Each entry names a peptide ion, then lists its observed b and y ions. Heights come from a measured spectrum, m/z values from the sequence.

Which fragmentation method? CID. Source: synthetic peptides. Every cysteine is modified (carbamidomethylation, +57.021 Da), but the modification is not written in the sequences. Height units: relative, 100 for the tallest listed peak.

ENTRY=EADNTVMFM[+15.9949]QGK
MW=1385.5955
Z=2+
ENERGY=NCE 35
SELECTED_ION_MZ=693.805
204.134 ... 1 (y_2)
332.193 ... 5 (y_3)
430.157 ... 2 (b_4)
479.228 ... 24 (y_4)
531.205 ... 7 (b_5)
536.252 ... 2 (y_9++)
626.297 ... 44 (y_5)
629.284 ... 2 (y_11++)
630.273 ... 11 (b_6)
757.337 ... 100 (y_6)
761.313 ... 5 (b_7)
856.406 ... 36 (y_7)
908.382 ... 4 (b_8)
957.453 ... 11 (y_8)
1055.417 ... 3 (b_9)
1071.496 ... 4 (y_9)
1183.476 ... 3 (b_10)
1186.523 ... 4 (y_10)
1240.497 ... 2 (b_11)
$$$$

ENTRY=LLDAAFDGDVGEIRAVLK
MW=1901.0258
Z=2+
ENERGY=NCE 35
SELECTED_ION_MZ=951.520
342.202 ... 5 (b_3)
359.265 ... 2 (y_3)
413.239 ... 4 (b_4)
430.302 ... 3 (y_4)
484.277 ... 8 (b_5)
492.814 ... 1 (y_9++)
578.838 ... 9 (y_11++)
586.404 ... 14 (y_5)
631.345 ... 9 (b_6)
699.488 ... 26 (y_6)
709.886 ... 11 (y_13++)
736.873 ... 1 (b_14++)
745.404 ... 8 (y_14++)
746.372 ... 28 (b_7)
772.391 ... 11 (b_15++)
780.923 ... 46 (y_15++)
803.393 ... 5 (b_8)
821.925 ... 7 (b_16++)
828.530 ... 7 (y_7)
838.436 ... 37 (y_16++)
878.467 ... 2 (b_17++)
885.552 ... 38 (y_8)
894.978 ... 7 (y_17++)
918.420 ... 27 (b_9)
984.620 ... 80 (y_9)
1017.489 ... 5 (b_10)
1074.510 ... 2 (b_11)
1099.647 ... 7 (y_10)
1156.668 ... 100 (y_11)
1203.553 ... 8 (b_12)
1271.695 ... 33 (y_12)
1316.637 ... 3 (b_13)
1418.764 ... 28 (y_13)
1472.738 ... 6 (b_14)
1489.801 ... 9 (y_14)
1543.775 ... 4 (b_15)
1560.838 ... 1 (y_15)
1642.844 ... 17 (b_16)
1675.865 ... 3 (y_16)
1755.928 ... 9 (b_17)
$$$$

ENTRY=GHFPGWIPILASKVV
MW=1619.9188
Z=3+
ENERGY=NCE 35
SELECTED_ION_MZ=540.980
217.155 ... 2 (y_2)
398.200 ... 5 (b_7++)
413.773 ... 10 (y_8++)
432.282 ... 2 (y_4)
446.727 ... 2 (b_8++)
470.315 ... 1 (y_9++)
496.230 ... 6 (b_5)
503.319 ... 8 (y_5)
559.811 ... 4 (b_10++)
595.329 ... 2 (b_11++)
616.403 ... 2 (y_6)
638.846 ... 2 (b_12++)
702.893 ... 26 (b_13++)
752.427 ... 100 (b_14++)
795.394 ... 4 (b_7)
826.540 ... 2 (y_8)
$$$$

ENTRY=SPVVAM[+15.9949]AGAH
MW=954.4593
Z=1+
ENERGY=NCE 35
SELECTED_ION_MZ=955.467
284.135 ... 3 (y_3)
355.172 ... 7 (y_4)
454.266 ... 6 (b_5)
502.208 ... 23 (y_5)
573.245 ... 33 (y_6)
601.301 ... 12 (b_6)
672.313 ... 36 (y_7)
729.360 ... 21 (b_8)
771.382 ... 14 (y_8)
800.397 ... 100 (b_9)
868.435 ... 5 (y_9)
$$$$

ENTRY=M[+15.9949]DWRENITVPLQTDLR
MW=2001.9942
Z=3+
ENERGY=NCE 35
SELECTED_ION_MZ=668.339
288.203 ... 5 (y_2)
403.230 ... 1 (y_3)
421.740 ... 41 (y_7++)
424.671 ... 1 (b_6++)
471.274 ... 5 (y_8++)
481.213 ... 9 (b_7++)
504.278 ... 4 (y_4)
521.798 ... 3 (y_9++)
531.737 ... 17 (b_8++)
578.340 ... 6 (y_10++)
581.271 ... 30 (b_9++)
605.250 ... 2 (b_4)
629.798 ... 4 (b_10++)
632.336 ... 7 (y_5)
635.362 ... 2 (y_11++)
686.340 ... 1 (b_11++)
745.420 ... 3 (y_6)
750.369 ... 2 (b_12++)
800.893 ... 2 (b_13++)
842.473 ... 100 (y_7)
848.336 ... 2 (b_6)
858.406 ... 2 (b_14++)
941.541 ... 5 (y_8)
961.420 ... 4 (b_7)
1042.589 ... 5 (y_9)
1062.467 ... 4 (b_8)
1161.536 ... 19 (b_9)
$$$$

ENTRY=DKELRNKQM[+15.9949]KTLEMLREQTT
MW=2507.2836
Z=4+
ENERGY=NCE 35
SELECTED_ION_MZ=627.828
221.113 ... 1 (y_2)
244.129 ... 1 (b_2)
373.172 ... 2 (b_3)
429.899 ... 2 (b_10+++)
442.751 ... 2 (b_7++)
463.582 ... 2 (b_11+++)
486.256 ... 2 (b_4)
501.277 ... 5 (b_12+++)
506.780 ... 2 (b_8++)
542.273 ... 1 (y_13+++)
544.291 ... 8 (b_13+++)
560.787 ... 3 (y_9++)
580.298 ... 2 (b_9++)
584.971 ... 7 (y_14+++)
587.971 ... 11 (b_14+++)
611.311 ... 3 (y_10++)
634.315 ... 3 (y_5)
644.346 ... 4 (b_10++)
677.699 ... 7 (b_16+++)
694.869 ... 3 (b_11++)
712.714 ... 5 (y_17+++)
720.714 ... 4 (b_17+++)
747.400 ... 5 (y_6)
748.876 ... 3 (y_12++)
751.411 ... 4 (b_12++)
756.400 ... 22 (b_6)
763.400 ... 75 (b_18+++)
797.082 ... 100 (b_19+++)
815.933 ... 2 (b_13++)
878.440 ... 4 (y_7)
881.453 ... 4 (b_14++)
884.495 ... 1 (b_7)
1007.483 ... 1 (y_8)
$$$$

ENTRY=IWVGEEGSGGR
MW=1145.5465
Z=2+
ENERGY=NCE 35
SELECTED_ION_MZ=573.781
289.162 ... 2 (y_3)
300.171 ... 46 (b_2)
376.194 ... 2 (y_4)
399.239 ... 15 (b_3)
424.199 ... 5 (y_9++)
433.215 ... 11 (y_5)
456.261 ... 3 (b_4)
517.239 ... 9 (y_10++)
562.258 ... 13 (y_6)
585.303 ... 3 (b_5)
691.301 ... 7 (y_7)
714.346 ... 7 (b_6)
748.322 ... 58 (y_8)
771.367 ... 2 (b_7)
847.390 ... 100 (y_9)
858.399 ... 2 (b_8)
1033.470 ... 2 (y_10)
$$$$

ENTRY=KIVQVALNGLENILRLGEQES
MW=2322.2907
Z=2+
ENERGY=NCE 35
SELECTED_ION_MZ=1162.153
341.255 ... 2 (b_3)
469.313 ... 3 (b_4)
492.194 ... 1 (y_4)
549.215 ... 2 (y_5)
568.382 ... 12 (b_5)
579.809 ... 2 (y_10++)
583.351 ... 1 (b_11++)
639.419 ... 12 (b_6)
640.372 ... 5 (b_12++)
644.331 ... 3 (y_11++)
662.299 ... 15 (y_6)
696.914 ... 3 (b_13++)
752.503 ... 20 (b_7)
753.456 ... 8 (b_14++)
818.400 ... 63 (y_7)
831.507 ... 22 (b_15++)
866.546 ... 17 (b_8)
878.465 ... 2 (y_16++)
888.049 ... 28 (b_16++)
916.559 ... 9 (b_17++)
923.567 ... 6 (b_9)
928.000 ... 1 (y_17++)
931.484 ... 40 (y_8)
981.081 ... 39 (b_18++)
992.029 ... 2 (y_18++)
1036.651 ... 31 (b_10)
1041.563 ... 3 (y_19++)
1044.568 ... 35 (y_9)
1098.105 ... 2 (y_20++)
1109.631 ... 100 (b_20++)
1165.694 ... 3 (b_11)
1279.737 ... 8 (b_12)
1287.654 ... 36 (y_11)
1392.821 ... 18 (b_13)
1400.738 ... 12 (y_12)
1457.759 ... 63 (y_13)
1505.905 ... 24 (b_14)
1571.802 ... 51 (y_14)
1662.006 ... 28 (b_15)
1684.886 ... 31 (y_15)
1755.924 ... 47 (y_16)
1775.090 ... 7 (b_16)
1832.112 ... 2 (b_17)
1854.992 ... 14 (y_17)
1961.154 ... 4 (b_18)
1983.051 ... 7 (y_18)
$$$$

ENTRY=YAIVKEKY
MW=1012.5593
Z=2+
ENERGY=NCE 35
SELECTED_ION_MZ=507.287
182.081 ... 35 (y_1)
310.176 ... 100 (y_2)
416.750 ... 5 (b_7++)
425.755 ... 2 (y_7++)
439.219 ... 65 (y_3)
575.355 ... 5 (b_5)
704.398 ... 9 (b_6)
832.493 ... 24 (b_7)
$$$$